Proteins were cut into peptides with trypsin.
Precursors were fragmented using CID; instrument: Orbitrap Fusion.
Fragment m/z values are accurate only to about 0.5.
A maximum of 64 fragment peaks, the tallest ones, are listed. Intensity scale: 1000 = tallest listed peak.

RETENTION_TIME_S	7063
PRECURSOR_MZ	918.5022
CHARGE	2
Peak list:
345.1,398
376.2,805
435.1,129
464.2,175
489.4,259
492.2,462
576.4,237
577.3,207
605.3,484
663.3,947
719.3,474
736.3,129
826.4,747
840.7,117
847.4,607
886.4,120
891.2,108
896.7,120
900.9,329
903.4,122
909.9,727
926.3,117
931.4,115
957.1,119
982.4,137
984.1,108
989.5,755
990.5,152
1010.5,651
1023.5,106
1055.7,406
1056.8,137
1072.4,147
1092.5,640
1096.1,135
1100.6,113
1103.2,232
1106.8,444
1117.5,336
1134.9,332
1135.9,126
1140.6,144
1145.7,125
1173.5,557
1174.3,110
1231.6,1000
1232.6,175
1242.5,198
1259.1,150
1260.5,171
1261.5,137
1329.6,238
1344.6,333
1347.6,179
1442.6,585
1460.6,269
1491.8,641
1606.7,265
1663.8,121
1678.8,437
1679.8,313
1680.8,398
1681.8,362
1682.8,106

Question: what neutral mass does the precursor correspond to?
1834.990 Da, where the mass equals 2 times (m/z − 1.00728).

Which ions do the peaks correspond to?
376.2 [y(1)], 489.4 [y(2)], 576.4 [y(3)], 663.3 [y(4)], 826.4 [y(5)], 989.5 [y(6)], 1117.5 [y(7)], 1231.6 [y(8)], 1344.6 [y(9)], 1491.8 [y(10)], 345.1 [b(1)], 492.2 [b(2)], 605.3 [b(3)], 719.3 [b(4)], 847.4 [b(5)], 1010.5 [b(6)], 1173.5 [b(7)], 1260.5 [b(8)], 1347.6 [b(9)], 1460.6 [b(10)], 1242.5 [b(8)-H2O], 1329.6 [b(9)-H2O], 1442.6 [b(10)-H2O], 464.2 [a(2)], 982.4 [a(6)], 909.9 [p-H2O^2+], 990.5 [y(6) iso1], 1232.6 [y(8) iso1], 1261.5 [b(8) iso1]

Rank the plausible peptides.
[+229.1629]-DFINQYYSSIK[+229.1629] (0.99)

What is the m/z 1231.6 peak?
The ion observed at m/z 1231.6 is y(8). It represents the last 8 residues (NQYYSSIK), charge 1+.

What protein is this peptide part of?
Nitric oxide synthase 3 (NOS3, P29474), residues 129 to 139.

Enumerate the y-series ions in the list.
y1, y2, y3, y4, y5, y6, y7, y8, y9 and y10.

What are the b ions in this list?
b1, b2, b3, b4, b5, b6, b7, b8, b9 and b10.